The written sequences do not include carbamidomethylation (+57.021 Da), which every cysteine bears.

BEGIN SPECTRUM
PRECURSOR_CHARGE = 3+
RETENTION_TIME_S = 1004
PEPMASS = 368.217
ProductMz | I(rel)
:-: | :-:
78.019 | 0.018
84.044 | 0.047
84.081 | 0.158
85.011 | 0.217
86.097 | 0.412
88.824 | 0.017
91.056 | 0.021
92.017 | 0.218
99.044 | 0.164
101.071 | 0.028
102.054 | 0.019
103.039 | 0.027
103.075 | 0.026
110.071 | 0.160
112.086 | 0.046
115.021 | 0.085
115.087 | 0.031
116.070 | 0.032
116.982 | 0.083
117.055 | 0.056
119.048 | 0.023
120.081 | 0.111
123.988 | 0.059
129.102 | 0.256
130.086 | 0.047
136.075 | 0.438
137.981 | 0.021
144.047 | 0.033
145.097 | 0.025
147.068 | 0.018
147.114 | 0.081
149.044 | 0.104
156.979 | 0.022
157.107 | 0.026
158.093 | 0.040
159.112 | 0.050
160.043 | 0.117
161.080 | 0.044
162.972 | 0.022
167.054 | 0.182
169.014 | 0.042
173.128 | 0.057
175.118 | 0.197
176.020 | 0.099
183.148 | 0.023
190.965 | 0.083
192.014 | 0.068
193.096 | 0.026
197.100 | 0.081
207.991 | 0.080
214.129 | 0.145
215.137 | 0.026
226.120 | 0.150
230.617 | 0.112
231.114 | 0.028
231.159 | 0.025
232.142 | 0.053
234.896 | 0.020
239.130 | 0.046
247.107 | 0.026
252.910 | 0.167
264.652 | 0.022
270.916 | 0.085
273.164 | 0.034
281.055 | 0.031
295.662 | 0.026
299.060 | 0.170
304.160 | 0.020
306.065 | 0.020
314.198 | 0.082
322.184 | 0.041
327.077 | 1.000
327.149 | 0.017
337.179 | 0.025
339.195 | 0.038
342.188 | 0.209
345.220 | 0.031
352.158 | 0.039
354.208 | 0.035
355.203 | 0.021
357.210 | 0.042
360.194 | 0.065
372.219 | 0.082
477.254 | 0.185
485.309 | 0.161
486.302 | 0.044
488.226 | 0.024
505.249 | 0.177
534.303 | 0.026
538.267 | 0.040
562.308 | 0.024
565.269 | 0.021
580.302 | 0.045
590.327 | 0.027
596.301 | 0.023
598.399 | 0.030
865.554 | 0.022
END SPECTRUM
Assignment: GRQYLLD[-18.0106]KK
Reliability: fairly high, 90%
Mods: dehydration on D7
Chemical formula: C50H83N15O13
Share of listed intensity explained: 34%
Bonds covered: 6 of 8
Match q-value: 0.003
From protein: Gamma-crystallin S (Crygs, O35486)
Protein positions: 147-155
Species: Mus musculus
Observed mass: 1101.629 Da
Annotated peaks:
- Imm-Q-NH3, 84.044
- Imm-K-NH3, 84.081
- Imm-L/I, 86.097
- Imm-Q, 101.071
- Imm-R-NH3, 112.086
- y1-H2O, 129.102
- y1-NH3, 130.086
- Imm-Y, 136.075
- y1, 147.114
- b2-NH3, 197.100
- b2, 214.129
- a3, 314.198
- b3, 342.188
- y3-H2O, 354.208
- y3-NH3, 355.203
- b6-H2O^2, 357.210
- y3, 372.219
- a4, 477.254
- y4, 485.309
- b4-NH3, 488.226
- b4, 505.249
- y5, 598.399

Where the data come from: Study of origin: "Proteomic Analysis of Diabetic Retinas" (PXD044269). Material from Mus musculus was analysed. Sample details: strain: C57BL/6J; material: retina; extract: global proteome (no glycan enrichment). Enzyme used for proteolysis: trypsin. Instrument: LTQ Orbitrap Velos, HCD.